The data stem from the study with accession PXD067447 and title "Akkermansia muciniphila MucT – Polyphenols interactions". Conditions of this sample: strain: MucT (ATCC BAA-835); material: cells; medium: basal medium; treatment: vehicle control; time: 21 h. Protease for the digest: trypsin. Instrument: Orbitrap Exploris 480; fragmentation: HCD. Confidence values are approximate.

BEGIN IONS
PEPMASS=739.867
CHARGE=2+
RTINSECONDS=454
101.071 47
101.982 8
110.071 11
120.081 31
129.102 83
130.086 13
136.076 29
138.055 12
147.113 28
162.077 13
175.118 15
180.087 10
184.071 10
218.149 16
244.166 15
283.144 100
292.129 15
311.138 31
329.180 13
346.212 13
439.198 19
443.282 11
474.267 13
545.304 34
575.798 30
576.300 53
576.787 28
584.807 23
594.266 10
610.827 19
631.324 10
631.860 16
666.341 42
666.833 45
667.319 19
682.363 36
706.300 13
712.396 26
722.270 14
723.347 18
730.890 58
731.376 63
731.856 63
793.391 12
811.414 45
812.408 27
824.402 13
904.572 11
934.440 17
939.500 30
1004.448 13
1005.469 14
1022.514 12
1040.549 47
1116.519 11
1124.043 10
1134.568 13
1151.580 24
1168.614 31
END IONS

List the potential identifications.
FYQTKEHAQQAK 0.90

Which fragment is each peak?
  147.113 y1
  218.149 y2
  346.212 y3
  474.267 y4
  545.304 y5
  682.363 y6
  811.414 y7
  939.500 y8
  1040.549 y9
  1168.614 y10
  584.807 y10^2
  666.341 y11^2
  311.138 b2
  439.198 b3
  934.440 b7
  1005.469 b8
  129.102 y1-18
  130.086 y1-17
  329.180 y3-17
  793.391 y7-18
  1151.580 y10-17
  575.798 y10-18^2
  576.300 y10-17^2
  1116.519 b9-17
  283.144 a2
  292.129 YQ internal
  101.071 imm(Q)
  110.071 imm(H)
  120.081 imm(F)
  136.076 imm(Y)

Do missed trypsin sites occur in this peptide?
Missed cleavages: 1; C-terminal to K5.